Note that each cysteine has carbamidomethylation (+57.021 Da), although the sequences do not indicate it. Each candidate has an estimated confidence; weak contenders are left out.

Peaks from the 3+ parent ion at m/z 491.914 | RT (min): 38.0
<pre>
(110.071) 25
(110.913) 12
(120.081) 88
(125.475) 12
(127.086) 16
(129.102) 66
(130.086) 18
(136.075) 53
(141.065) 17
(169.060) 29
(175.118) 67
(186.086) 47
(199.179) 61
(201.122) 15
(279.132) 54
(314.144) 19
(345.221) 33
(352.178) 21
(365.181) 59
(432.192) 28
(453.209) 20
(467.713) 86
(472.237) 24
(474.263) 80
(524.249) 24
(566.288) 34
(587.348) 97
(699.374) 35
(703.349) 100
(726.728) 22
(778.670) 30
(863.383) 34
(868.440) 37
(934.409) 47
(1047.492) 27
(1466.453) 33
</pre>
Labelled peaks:
110.071  immonium H
136.075  immonium Y
169.060  b2-NH3
175.118  y1
186.086  b2
314.144  b3
352.178  y5²⁺
432.192  y6²⁺
453.209  y3
467.713  y7²⁺
524.249  y8²⁺
566.288  y4
703.349  y5
863.383  y6
934.409  y7
1047.492  y8
Possible sequences:
* ANQLLACHLYDR [near certain]
Elemental formula: C63H100N20O19S; Matched intensity: 45%; Bond coverage: 9 of 11; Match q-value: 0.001; Observed mass: 1472.720 Da

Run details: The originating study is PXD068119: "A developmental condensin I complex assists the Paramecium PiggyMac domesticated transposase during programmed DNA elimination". The biological source of the sample is Paramecium tetraurelia. The proteins underwent trypsin digestion. The mass spectrometer used for acquisition was timsTOF Pro 2.